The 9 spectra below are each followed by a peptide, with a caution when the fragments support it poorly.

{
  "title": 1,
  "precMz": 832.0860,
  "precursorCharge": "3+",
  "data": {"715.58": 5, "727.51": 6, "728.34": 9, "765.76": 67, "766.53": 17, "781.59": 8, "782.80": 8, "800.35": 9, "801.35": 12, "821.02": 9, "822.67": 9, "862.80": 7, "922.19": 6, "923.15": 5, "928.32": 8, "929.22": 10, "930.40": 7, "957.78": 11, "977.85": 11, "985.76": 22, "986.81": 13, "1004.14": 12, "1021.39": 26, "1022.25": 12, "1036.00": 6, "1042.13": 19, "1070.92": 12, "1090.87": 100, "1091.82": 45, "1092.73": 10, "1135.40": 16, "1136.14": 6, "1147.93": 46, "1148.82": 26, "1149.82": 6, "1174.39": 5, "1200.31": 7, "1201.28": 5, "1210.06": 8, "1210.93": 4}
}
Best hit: SINPLGGFVHYGEVTNDFVM(cam)LK 0.15; alternatively SINPLGGFVHYGEVTND(cam)FVMLK 0.10; alternatively SINPLGGFVHYGE(cam)VTNDFVMLK 0.10; alternatively SINPLGGFVH(cam)YGEVTNDFVMLK 0.05
Fragment matches (best match): y20 3+ at 765.76, y15 2+ at 928.32, y17 2+ at 985.76, y18 2+ at 1042.13, y19 2+ at 1090.87, y20 2+ at 1147.93

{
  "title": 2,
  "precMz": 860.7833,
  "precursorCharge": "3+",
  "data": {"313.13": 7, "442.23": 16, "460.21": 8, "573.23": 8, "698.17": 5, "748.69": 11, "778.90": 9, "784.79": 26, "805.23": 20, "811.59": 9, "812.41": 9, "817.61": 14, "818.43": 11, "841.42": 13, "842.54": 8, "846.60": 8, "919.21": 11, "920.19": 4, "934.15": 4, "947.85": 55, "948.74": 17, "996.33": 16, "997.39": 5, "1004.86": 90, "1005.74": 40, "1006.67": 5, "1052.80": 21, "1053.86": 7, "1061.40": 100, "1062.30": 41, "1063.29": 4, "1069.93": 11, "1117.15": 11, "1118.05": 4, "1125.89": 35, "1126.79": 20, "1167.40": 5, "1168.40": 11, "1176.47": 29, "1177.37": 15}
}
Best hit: (carb)-SVTELNGDIITNTMTLGDIVFKR 0.35
Fragment matches: b3-H2O at 313.13, b4-H2O at 442.23, b4 at 460.21, b5 at 573.23, y12 2+ at 698.17, y13 2+ at 748.69, y21 3+ at 784.79, y14 2+ at 805.23, b15 2+ or y22 3+ at 817.61, b8-H2O at 841.42, b8-H2O iso1 at 842.54, y16 2+ at 919.21, y17 2+ at 947.85, y18 2+ at 1004.86, y19 2+ at 1061.40, y20 2+ at 1125.89, y21 2+ at 1176.47

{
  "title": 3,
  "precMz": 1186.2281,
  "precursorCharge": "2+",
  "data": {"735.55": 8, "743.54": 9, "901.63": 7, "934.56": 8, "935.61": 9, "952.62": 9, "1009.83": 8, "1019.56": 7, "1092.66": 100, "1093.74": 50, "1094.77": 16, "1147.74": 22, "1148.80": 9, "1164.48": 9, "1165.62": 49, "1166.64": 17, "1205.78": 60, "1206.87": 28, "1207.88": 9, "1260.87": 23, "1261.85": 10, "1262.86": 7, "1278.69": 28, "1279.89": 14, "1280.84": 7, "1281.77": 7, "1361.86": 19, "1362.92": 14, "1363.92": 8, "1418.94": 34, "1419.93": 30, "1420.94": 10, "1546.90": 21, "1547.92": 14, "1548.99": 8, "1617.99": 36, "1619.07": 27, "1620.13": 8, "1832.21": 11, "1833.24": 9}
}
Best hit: LLGRVTIAQGGVLPNIQAVLLPK selected as M+1 0.60; alternatively LLGRVTIAQGGVLPNIQ(deam)AVLLPK 0.15; alternatively LLGRVTIAQGGVLPN(deam)IQAVLLPK 0.10
Fragment matches (best match): b7-H2O at 735.55, b18 2+ at 901.63, b9-H2O at 934.56, b9-NH3 at 935.61, b9 at 952.62, y10 at 1092.66, y10 iso1 at 1093.74, b12-H2O at 1147.74, b12-H2O iso1 at 1148.80, b12 at 1165.62, b12 iso1 at 1166.64, y11 at 1205.78, y11 iso1 at 1206.87, b13-H2O at 1260.87, b13-H2O iso1 at 1261.85, b13 at 1278.69, y13 at 1361.86, y13 iso1 at 1362.92, y14 at 1418.94, y14 iso1 at 1419.93, y15 at 1546.90, y15 iso1 at 1547.92, y16 at 1617.99, y16 iso1 at 1619.07, y18 at 1832.21, y18 iso1 at 1833.24

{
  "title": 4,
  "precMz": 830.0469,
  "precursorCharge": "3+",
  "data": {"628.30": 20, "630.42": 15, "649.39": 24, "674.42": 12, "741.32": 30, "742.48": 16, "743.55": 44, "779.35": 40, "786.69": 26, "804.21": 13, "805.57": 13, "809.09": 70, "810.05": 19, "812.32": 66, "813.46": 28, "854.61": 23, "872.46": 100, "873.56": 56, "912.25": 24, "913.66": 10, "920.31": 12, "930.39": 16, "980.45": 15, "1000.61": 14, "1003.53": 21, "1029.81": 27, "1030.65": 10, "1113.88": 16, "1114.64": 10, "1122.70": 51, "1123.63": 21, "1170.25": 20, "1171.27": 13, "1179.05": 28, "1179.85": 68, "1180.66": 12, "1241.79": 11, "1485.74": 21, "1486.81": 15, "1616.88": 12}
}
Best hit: DIEQYYSTQIDEMPMNVADLI 0.90
Fragment matches: b5 at 649.39, b12 2+ at 743.55, b13 2+ at 809.09, b6 at 812.32, b6 iso1 at 813.46, y8 at 872.46, y8 iso1 at 873.56, b8 at 1000.61, y9 at 1003.53, b17 2+ at 1029.81, b19 2+ at 1122.70, b20-H2O 2+ at 1170.25, b20 2+ at 1179.05, b10 at 1241.79, b12 at 1485.74, b12 iso1 at 1486.81, b13 at 1616.88

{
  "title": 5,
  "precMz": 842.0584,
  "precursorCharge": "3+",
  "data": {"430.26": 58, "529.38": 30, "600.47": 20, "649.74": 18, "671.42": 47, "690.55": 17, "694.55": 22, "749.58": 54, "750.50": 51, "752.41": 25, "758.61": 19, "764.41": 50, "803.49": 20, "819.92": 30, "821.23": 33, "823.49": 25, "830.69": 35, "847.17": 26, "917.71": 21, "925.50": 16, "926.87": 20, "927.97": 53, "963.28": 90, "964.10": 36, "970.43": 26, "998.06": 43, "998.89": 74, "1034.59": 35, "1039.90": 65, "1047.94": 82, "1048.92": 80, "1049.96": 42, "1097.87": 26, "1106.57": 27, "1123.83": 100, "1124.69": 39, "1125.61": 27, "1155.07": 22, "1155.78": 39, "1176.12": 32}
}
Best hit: AAEVWMDEYK(carb)NFYYAAVPSAR 0.25; alternatively (carb)-AAEVWMDEYKNFYYAAVPSAR 0.10
Fragment matches (best match): y4 at 430.26, y5 at 529.38, y6 at 600.47, y7 at 671.42, b12 2+ at 764.41, b7 at 803.49, b15 2+ at 963.28, b16 2+ at 998.89, b17 2+ at 1047.94

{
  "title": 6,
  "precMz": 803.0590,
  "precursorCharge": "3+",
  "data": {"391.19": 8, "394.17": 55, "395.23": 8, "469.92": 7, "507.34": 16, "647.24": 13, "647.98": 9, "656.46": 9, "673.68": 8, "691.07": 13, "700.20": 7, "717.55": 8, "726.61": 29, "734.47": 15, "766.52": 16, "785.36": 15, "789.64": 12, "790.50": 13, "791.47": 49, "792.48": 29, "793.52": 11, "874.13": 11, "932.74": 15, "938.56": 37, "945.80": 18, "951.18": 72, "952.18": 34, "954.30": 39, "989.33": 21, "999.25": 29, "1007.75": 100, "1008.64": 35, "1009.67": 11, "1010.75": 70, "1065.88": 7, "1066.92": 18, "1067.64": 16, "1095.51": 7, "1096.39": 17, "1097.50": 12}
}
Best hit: (carb)-SIDNKALYDTFSAFGNILSC(cam)K 0.20; alternatively SIDNK(carb)ALYDTFSAFGNILSC(cam)K 0.10
Fragment matches (best match): y3 at 394.17, y3 iso1 at 395.23, y8 2+ at 469.92, y4 at 507.34, b11 2+ at 656.46, b12-H2O 2+ at 691.07, b12 2+ at 700.20, y6-NH3 at 717.55, b13-H2O 2+ at 726.61, y6 at 734.47, b7 at 785.36, y7 at 791.47, y7 iso1 at 792.48, y8 at 938.56, b17 2+ at 951.18, b18 2+ at 1007.75

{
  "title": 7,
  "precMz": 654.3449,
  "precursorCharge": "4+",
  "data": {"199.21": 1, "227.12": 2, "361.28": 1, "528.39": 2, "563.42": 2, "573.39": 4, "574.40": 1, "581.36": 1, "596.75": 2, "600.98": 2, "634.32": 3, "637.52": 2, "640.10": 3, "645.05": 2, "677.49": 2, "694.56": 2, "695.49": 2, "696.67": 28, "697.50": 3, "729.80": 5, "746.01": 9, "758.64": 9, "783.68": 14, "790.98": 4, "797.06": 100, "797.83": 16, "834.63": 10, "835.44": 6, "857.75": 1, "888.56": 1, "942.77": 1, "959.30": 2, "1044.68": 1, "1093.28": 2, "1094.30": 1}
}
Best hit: (cam)-VSYRASQPDLVDTPTSSKPQPKR 0.30
Fragment matches: b2-NH3 at 227.12, b5 at 634.32, b11 2+ at 637.52, b19 3+ at 696.67

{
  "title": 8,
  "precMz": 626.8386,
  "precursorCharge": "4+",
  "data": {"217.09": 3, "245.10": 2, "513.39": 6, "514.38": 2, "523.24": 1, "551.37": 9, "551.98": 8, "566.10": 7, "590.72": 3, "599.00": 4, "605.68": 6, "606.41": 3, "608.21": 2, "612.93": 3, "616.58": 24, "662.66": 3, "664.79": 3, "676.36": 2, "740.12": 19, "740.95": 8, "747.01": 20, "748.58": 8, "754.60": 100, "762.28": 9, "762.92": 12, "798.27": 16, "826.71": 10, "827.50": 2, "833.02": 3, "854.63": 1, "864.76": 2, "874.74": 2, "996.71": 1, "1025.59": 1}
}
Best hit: IMGPNYTPGK(carb)KEDLYLKPIQR 0.15; alternatively IMGPNYTPGKKEDLYLK(carb)PIQR 0.15; alternatively IMGPNYTPGKK(carb)EDLYLKPIQR 0.10
Fragment matches (best match): a2 at 217.09, b2 at 245.10, b10 2+ at 551.98, b6 at 676.36, y6 at 754.60

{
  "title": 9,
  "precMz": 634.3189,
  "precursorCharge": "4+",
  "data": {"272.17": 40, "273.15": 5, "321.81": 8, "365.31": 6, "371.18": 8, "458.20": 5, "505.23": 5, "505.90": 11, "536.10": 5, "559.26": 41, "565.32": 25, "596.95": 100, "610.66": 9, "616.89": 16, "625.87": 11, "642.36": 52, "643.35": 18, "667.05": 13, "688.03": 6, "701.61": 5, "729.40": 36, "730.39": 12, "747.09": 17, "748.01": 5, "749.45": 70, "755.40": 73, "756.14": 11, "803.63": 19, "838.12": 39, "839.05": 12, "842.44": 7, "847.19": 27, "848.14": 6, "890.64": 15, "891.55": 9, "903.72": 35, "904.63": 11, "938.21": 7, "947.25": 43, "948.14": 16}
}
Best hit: none found

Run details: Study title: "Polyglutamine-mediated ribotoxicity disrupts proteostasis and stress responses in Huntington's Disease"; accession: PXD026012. Species in the dataset: Homo sapiens and Mus musculus. The study asks how polyglutamine-expanded huntingtin disrupts translation, leading to ribosome pausing, collisions and eIF5A depletion in Huntington's disease models. Proteomics was done on isolated polysomes, including RNase-digested polysomes, and on detergent-resistant aggregate fractions from HD mouse brain and cultured cells. Proteolysis was carried out with trypsin. MS2 resolution: low (0.5 m/z tolerance).